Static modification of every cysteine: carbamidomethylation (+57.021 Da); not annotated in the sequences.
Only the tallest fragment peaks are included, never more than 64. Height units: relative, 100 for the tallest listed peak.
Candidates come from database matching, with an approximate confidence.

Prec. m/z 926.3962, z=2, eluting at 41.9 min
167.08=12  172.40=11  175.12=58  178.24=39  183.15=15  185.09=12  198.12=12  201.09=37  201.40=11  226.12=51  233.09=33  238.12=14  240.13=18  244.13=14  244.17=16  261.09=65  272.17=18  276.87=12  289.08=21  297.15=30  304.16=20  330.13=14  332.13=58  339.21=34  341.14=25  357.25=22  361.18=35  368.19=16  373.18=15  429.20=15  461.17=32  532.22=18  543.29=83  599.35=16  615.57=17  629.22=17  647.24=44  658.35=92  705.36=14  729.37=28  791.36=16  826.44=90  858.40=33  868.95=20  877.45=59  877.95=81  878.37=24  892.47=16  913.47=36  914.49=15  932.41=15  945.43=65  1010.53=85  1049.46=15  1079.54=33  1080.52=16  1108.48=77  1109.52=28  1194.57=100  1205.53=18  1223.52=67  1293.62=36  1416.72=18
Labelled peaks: 175.12 = y1, 304.16 = y2, 361.18 = y3, 658.35 = y6, 826.44 = y8, 913.47 = y9, 1010.53 = y10, 261.09 = b2, 332.13 = b3, 461.17 = b4, 543.29 = y5-H2O, 1079.54 = y11-H3PO4, 1194.57 = y12-H3PO4, 233.09 = a2, 167.08 = internal PS-H2O, 185.09 = internal PS, 201.09 = internal EA, 330.13 = internal EAE, 429.20 = internal EAEV
Putative IDs:
- MEAEVDS[Phospho]PSPAPSLGER (99%)
Error: +1.1 ppm | Share of listed intensity explained: 44% | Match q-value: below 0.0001 | Protein match: Chromodomain helicase DNA binding protein 3 (Chd3, B1AR17) | Taxon: Mus musculus | Measured neutral mass: 1850.778 Da | Order not shown by the fragments: M1-E2, V5-S7, P10-A11, P12-L14

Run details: The analysed material came from Mus musculus. Recorded for this sample: strain: C57; material: sensorimotor cortex homogenate; treatment: alpha-synuclein preformed fibrils; time: 3 months post-injection; extract: phosphopeptide enrichment (PolyMAC). Enzymatic digestion was performed using trypsin. MS/MS on Orbitrap Fusion Lumos, fragmentation by HCD.